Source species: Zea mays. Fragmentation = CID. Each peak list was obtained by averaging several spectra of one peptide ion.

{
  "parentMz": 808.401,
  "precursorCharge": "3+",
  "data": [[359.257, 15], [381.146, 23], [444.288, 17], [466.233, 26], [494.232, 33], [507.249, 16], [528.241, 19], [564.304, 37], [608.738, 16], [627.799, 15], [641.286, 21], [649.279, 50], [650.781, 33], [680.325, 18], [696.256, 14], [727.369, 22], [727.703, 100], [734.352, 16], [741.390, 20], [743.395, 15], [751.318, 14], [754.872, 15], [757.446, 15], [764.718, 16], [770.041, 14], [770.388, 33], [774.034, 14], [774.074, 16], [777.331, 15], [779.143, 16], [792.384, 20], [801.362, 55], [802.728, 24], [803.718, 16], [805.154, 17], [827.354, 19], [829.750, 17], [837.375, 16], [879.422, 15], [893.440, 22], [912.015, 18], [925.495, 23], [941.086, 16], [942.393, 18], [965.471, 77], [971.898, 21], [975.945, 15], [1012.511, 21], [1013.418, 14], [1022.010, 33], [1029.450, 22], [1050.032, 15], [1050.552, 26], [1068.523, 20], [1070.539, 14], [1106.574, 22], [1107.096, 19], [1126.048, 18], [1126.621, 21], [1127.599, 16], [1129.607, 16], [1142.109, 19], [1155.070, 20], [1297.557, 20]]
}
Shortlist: {"DQHIFWDAFHPSEAANIIVGR": 0.90}
Calculated mass: 2422.1818 Da
Identified fragments:
y17^2	965.471
b10^2	649.279
y20^3 isotope	770.388
y18^2	1022.010
b4	494.232
a4	466.233
p-17^3	802.728
b3	381.146
y9-17	925.495
y19^3	727.369
b5	641.286
y11	1126.621
y10-17	1012.511
y14^2	741.390
b10	1297.557
b6	827.354
b7	942.393
y4	444.288
y20^3	770.041
b8	1013.418